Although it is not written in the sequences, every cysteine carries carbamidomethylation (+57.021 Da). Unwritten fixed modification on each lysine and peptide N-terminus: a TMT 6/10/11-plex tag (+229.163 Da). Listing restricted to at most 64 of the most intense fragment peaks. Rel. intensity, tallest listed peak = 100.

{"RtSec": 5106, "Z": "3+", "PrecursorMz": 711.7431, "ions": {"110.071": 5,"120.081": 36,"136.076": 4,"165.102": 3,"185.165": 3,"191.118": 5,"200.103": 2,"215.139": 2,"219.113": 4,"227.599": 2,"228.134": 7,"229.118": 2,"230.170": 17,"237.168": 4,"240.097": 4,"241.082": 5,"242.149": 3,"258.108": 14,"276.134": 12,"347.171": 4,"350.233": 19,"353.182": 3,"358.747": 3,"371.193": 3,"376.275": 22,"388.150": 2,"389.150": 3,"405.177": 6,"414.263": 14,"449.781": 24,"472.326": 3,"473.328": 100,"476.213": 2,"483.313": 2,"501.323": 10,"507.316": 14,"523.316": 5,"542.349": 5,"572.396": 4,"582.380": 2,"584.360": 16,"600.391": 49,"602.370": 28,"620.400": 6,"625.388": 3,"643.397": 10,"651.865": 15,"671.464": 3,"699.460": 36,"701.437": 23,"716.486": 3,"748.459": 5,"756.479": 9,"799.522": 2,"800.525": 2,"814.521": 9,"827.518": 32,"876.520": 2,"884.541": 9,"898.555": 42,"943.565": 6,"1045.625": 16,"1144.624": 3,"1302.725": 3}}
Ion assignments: 376.275 = y1 | 507.316 = y2 | 620.400 = y3 | 748.459 = y4 | 876.520 = y5 | 542.349 = b3 | 643.397 = b4 | 756.479 = b5 | 884.541 = b6 | 1144.624 = b8 | 625.388 = b4-H2O | 230.170 = cleaved tag
Sequences that fit:
  AIQTLQMELQQIMK, probability 0.90
Precursor mass error: -1.3 ppm
Backbone bonds with an ion: 10 of 13

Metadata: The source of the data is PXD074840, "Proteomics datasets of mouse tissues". Source organism: Mus musculus. Recorded for this sample: strain: C57BL/6N; sex: male and female mixed in TMT set. Proteins were proteolysed with trypsin. The instrument in this experiment was Orbitrap Exploris 240; ions were fragmented by HCD.